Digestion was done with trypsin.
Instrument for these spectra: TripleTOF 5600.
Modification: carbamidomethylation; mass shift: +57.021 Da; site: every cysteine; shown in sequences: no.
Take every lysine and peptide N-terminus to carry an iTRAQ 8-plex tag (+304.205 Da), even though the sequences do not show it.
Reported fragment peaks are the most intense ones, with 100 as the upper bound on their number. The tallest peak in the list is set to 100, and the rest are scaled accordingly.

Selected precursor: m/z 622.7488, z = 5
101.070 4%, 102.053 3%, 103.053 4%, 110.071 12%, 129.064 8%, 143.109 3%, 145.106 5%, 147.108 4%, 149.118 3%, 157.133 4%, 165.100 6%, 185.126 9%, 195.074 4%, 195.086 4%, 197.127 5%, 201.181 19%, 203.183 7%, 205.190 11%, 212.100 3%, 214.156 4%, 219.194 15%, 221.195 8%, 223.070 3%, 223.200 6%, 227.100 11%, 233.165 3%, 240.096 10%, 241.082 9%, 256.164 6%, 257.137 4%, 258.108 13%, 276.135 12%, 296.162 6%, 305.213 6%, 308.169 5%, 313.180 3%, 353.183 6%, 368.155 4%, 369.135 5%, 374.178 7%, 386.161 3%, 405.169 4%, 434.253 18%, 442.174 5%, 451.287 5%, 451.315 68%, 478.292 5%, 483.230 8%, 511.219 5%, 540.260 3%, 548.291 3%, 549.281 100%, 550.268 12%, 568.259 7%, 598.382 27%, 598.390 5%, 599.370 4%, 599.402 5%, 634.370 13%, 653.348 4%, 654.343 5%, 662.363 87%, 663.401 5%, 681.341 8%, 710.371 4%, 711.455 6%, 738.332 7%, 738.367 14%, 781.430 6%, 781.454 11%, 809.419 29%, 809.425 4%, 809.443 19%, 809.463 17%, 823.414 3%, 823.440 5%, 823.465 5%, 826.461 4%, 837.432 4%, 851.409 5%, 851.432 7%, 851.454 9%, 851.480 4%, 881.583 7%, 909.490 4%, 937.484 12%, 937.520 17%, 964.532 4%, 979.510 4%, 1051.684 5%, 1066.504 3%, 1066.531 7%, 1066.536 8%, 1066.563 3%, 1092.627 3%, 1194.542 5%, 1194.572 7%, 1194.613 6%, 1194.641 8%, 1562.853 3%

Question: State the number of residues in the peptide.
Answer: It has 22 residues.

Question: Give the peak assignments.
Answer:
y1 +K: 451.315
y2 +F: 598.390
y5 +GLL: 881.583
y7 +GL: 1051.684
y11++: 781.454
b1 +E: 434.253
b2 +D: 549.281
b3 +I: 662.363
b4 +F: 809.443
b5 +Q: 937.484
b6 +E: 1066.536
b7 +Q: 1194.613
a3: 634.370
internal-LAA: 256.164
internal-HGL: 308.169
imm. Q: 101.070
imm. E: 102.053
imm. H: 110.071
whole tag: 305.213

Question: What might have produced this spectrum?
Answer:
- EDIFQEQLAAVPEFHGLGLLFK | 99%

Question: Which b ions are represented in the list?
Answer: b1, b2, b3, b4, b5, b6 and b7.

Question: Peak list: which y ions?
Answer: y1, y2, y5, y7 and y11.

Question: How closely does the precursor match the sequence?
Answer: Theoretical m/z 622.7495; mass error -1.1 ppm.